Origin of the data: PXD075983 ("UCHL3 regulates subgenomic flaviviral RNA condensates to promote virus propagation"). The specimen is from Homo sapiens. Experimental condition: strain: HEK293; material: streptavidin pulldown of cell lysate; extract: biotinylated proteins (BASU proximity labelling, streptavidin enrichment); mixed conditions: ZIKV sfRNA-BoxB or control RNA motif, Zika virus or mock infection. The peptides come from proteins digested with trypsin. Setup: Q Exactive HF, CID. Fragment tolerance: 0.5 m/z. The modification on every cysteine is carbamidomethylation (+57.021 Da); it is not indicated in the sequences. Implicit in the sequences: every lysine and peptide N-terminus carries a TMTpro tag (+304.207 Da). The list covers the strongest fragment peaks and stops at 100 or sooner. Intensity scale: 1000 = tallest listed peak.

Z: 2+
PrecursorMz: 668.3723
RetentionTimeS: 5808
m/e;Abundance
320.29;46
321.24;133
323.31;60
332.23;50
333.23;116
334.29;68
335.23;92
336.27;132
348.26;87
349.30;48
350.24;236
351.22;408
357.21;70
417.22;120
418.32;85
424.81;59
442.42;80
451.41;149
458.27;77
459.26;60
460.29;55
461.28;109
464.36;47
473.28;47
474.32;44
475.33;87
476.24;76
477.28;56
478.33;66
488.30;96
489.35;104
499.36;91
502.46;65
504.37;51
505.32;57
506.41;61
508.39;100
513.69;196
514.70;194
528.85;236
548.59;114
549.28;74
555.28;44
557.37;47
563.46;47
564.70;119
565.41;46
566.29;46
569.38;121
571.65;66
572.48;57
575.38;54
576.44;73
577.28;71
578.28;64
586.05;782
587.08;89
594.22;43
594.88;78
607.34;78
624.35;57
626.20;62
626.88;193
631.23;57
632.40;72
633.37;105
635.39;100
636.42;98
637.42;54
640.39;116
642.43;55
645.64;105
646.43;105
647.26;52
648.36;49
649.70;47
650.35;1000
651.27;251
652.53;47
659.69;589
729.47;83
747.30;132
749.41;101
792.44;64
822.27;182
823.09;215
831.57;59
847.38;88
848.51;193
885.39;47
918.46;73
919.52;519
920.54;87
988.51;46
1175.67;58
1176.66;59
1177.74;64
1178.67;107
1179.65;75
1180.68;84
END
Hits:
- IAPYVAHNF - 98%
Formula: C58[13C]7H95N13[15N]2O15; Mass error: -0.5 ppm; Cleavages seen: 5 of 8; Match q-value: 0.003; Neutral mass: 1334.730 Da; Peptide ends: one end was not made by the enzyme
Assigned peaks:
mz,ion
586.05,b8++ or b3
659.69,prec-H2O++
919.52,b6
848.51,b5
417.22,y3
461.28,a2
489.35,b2
749.41,b4
488.30,y4
847.38,y7
920.54,b6 isotope
918.46,y8